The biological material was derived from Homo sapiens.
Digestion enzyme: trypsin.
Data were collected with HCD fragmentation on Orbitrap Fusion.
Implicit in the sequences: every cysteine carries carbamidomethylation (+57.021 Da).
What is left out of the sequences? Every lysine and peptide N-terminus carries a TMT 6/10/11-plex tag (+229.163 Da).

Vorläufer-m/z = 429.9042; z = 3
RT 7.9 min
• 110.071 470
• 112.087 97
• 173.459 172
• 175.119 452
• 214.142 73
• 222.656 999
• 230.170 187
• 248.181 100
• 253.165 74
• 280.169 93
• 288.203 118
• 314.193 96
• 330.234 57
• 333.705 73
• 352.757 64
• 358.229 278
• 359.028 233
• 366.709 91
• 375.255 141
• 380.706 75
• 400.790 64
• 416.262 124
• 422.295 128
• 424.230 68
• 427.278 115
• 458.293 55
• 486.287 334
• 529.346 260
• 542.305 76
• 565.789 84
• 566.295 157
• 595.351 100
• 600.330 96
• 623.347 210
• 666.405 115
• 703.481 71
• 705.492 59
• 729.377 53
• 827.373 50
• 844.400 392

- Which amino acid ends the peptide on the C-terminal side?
  Arginine (R).

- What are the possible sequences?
  #1 QQNEDLRR, near certain, 99%

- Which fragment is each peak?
  imm R-NH3 (112.087) | y1+ (175.119) | y3-NH3++ (214.142) | y3++ (222.656) | cleaved tag (230.170) | y4++ (280.169) | y2-NH3+ (314.193) | a1+ (330.234) | b1+ (358.229) | parent-NH3+++ (424.230) | y3-NH3+ (427.278) | a2+ (458.293) | b2+ (486.287) | y4-NH3+ (542.305) | b3+ (600.330) | b4+ (729.377) | b5-NH3+ (827.373) | b5+ (844.400)

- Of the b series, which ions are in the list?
  b1, b2, b3, b4 and b5.